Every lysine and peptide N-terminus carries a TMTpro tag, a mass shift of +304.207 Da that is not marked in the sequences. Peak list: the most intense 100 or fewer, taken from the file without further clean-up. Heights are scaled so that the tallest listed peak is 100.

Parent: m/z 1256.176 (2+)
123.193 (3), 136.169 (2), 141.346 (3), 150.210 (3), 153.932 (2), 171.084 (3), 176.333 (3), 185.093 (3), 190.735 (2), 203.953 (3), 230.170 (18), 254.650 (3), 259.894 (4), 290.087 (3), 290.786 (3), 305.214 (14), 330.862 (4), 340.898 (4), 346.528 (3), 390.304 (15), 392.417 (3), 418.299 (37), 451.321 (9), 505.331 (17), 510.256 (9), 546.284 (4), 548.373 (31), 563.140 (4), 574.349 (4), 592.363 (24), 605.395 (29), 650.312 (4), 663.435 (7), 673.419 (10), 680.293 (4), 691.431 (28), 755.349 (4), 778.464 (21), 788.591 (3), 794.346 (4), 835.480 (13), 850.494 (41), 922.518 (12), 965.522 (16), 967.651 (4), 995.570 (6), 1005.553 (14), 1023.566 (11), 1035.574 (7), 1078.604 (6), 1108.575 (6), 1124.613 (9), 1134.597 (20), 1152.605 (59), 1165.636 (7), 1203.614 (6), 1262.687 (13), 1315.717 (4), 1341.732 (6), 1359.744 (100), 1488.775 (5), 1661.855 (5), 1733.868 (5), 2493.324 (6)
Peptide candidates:
* LSSVSGSTEPPSLDGTSGPK	near certain, 99%
Mods: only the fixed ones | Monoisotopic mass: 2510.3361 Da | Backbone bonds with an ion: 17 of 19 | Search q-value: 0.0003 | Protein match: Caskin-2 (Caskin2, Q8VHK1) | Protein positions: 873-892 | Neutral mass: 2510.337 Da
Peak annotations:
1359.744	y11
1152.605	b9
850.494	y6
418.299	b1
548.373	y2
605.395	y3
691.431	b4
592.363	b3
778.464	b5
1134.597	b9-H2O
505.331	b2
965.522	y7
390.304	a1
1005.553	b8-H2O
305.214	tag ion
1262.687	y10
835.480	b6
922.518	b7
1023.566	b8
673.419	b4-H2O
451.321	y1
1124.613	a9
510.256	PPSLD internal
1165.636	y9
663.435	a4
1341.732	y11-H2O
1078.604	y8
995.570	a8
1488.775	y12
1661.855	b14
574.349	b3-H2O
185.093	PS internal

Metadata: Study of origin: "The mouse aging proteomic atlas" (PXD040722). Sampled organism(s): Mus musculus. Cleavage enzyme: trypsin. The instrument in this experiment was Orbitrap Fusion Lumos.